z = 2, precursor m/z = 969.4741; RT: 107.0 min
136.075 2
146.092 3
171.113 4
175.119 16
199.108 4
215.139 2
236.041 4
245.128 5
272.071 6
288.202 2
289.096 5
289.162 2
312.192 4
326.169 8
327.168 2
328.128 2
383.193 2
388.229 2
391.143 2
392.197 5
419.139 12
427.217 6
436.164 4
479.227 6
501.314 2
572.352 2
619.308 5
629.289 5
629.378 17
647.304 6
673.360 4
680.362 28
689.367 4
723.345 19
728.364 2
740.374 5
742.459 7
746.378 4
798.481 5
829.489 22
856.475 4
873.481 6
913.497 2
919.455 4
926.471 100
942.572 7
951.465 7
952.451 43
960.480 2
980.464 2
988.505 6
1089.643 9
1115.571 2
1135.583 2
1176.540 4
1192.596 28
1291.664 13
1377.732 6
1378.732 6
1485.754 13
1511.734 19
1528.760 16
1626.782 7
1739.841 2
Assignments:
175.119: y1 +R
288.202: y2 +I
673.360: y5 +QEQ
873.481: y7 +TV
988.505: y8 +D
1135.583: y9 +F
1192.596: y10 +G
1291.664: y11 +V
1511.734: y13 +GY
1626.782: y14 +D
1739.841: y15 +L
199.108: b2 +TP
312.192: b3 +L
427.217: b4 +D
647.304: b6 +GY
746.378: b7 +V
629.289: b6-18
728.364: b7-18
171.113: a2
619.308: a6
960.480: parent-18^2
326.169: internal PLD
383.193: internal PLDG
136.075: immonium Y
Candidate: TPLDGYVGFDTVQEQIR, probability 0.90
PTMs: none | Elemental formula: C86H132N22O29 | Calculated monoisotopic mass: 1936.9531 Da | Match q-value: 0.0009 | Protein: EF-hand domain-containing protein (NEMVEDRAFT_v1g224223, A7T9M9) | Neutral mass: 1936.934 Da

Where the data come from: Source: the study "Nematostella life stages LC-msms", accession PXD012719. The sample was sourced from Nematostella vectensis. Proteolysis: trypsin. MS instrument: Q Exactive | fragmentation: HCD.